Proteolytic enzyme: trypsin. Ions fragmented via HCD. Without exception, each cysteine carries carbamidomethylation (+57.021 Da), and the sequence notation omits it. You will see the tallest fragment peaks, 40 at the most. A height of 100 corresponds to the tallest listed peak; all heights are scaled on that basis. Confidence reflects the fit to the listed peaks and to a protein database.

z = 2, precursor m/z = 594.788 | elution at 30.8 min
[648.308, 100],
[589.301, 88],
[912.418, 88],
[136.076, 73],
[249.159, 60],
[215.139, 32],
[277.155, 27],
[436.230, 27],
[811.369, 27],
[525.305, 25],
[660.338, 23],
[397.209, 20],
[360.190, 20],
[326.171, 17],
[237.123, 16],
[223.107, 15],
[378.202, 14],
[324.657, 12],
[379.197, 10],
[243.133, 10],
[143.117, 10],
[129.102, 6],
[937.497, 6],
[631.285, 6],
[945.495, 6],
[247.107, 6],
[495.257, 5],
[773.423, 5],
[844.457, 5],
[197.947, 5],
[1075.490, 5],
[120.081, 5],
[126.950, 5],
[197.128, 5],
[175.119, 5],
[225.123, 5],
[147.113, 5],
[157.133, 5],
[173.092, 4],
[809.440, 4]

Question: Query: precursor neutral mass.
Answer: 1187.561 Da = 2 × (m/z − 1.00728).

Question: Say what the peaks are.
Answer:
  175.119 y1 +R
  436.230 y3 +NF
  648.308 y5 +PD
  324.657 y5^2+
  811.369 y6 +Y
  912.418 y7 +T
  1075.490 y8 +Y
  277.155 b2 +LY
  378.202 b3 +T
  631.285 y5-NH3
  360.190 b3-H2O
  249.159 a2
  120.081 imm. F
  136.076 imm. Y

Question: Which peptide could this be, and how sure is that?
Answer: {"LYTYPDNFR": "99%"}

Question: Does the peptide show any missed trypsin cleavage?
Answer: The peptide contains none.

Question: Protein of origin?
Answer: Elongation factor 1-gamma (EEF1G, A0A2B4RWB5), residues 6 to 14.

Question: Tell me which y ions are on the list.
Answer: y1, y3, y5, y6, y7 and y8.